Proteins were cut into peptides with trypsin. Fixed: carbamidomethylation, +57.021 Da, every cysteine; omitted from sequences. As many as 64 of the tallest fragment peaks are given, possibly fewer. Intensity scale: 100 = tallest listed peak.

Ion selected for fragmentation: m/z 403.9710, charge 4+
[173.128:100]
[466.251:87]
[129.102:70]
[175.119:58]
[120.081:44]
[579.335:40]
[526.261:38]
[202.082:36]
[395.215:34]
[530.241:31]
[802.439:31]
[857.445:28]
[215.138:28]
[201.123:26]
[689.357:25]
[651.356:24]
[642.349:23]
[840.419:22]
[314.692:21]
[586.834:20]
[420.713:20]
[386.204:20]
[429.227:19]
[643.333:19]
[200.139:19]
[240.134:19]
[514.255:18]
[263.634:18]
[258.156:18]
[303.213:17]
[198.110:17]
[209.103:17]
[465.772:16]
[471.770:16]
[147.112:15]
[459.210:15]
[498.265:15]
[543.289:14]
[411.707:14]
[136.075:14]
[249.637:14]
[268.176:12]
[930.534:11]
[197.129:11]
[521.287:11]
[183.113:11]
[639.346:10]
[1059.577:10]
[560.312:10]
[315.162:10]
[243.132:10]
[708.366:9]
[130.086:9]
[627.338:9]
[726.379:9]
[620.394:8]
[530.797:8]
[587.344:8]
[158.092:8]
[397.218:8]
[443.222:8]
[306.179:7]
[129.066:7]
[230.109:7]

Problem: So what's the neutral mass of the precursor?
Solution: 1611.855 Da, calculated as (m/z − 1.00728) × 4.

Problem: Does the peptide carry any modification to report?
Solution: Yes, it bears oxidation on M12.

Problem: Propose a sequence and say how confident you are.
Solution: KREELSNILAHM[Oxidation]R 0.99

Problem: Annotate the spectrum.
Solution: y1-NH3 158.092, y1 175.119, y3-CH4SO^2 198.110, y3^2 230.109, y2-CH4SO 258.156, b4-NH3^2 263.634, b2-NH3 268.176, y3-CH4SO 395.215, b3-NH3 397.218, b7-NH3^2 420.713, b7^2 429.227, y3 459.210, y4-CH4SO 466.251, b4-NH3 526.261, b4 543.289, y5-CH4SO 579.335, b5-NH3 639.346, y5 643.333, b6-NH3 726.379, b7-NH3 840.419, b7 857.445

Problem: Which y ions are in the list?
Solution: y1, y3 and y5.